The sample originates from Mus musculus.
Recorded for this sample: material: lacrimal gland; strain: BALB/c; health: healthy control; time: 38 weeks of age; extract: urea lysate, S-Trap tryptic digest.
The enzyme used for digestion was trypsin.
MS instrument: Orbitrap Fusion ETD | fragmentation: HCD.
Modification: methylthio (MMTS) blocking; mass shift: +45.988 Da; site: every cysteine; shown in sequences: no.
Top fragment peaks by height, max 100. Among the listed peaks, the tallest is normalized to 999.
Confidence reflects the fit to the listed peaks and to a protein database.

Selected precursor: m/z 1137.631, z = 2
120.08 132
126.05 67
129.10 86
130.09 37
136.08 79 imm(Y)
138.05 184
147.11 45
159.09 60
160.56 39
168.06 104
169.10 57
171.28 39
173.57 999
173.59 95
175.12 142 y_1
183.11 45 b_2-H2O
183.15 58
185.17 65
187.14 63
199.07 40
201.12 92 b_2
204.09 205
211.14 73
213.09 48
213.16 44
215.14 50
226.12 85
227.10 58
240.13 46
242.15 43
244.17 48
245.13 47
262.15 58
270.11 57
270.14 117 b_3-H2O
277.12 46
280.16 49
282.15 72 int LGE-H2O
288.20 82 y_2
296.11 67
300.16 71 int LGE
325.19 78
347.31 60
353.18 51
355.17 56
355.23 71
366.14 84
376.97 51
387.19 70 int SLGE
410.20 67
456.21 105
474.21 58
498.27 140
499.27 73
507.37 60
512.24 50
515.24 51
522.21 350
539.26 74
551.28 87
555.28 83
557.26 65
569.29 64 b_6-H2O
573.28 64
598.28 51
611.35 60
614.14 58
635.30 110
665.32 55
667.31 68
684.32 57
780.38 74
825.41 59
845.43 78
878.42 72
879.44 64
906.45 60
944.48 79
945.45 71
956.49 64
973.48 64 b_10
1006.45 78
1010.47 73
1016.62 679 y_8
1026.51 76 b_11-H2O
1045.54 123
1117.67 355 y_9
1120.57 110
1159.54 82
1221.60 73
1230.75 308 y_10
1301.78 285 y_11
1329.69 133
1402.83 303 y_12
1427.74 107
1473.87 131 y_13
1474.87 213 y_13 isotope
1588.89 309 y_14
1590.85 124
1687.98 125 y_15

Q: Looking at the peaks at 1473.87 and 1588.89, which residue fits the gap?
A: The gap is 115.02, which matches aspartate (D), residue mass 115.03.

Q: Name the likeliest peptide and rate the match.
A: LSSLGEVDATALTPELLLYIR
Certainty: 0.99
Competing matches: nothing close

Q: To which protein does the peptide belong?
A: Sec1 family domain-containing protein 2 (Scfd2, Q8BTY8), residues 197 to 217.

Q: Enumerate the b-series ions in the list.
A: b2 and b10.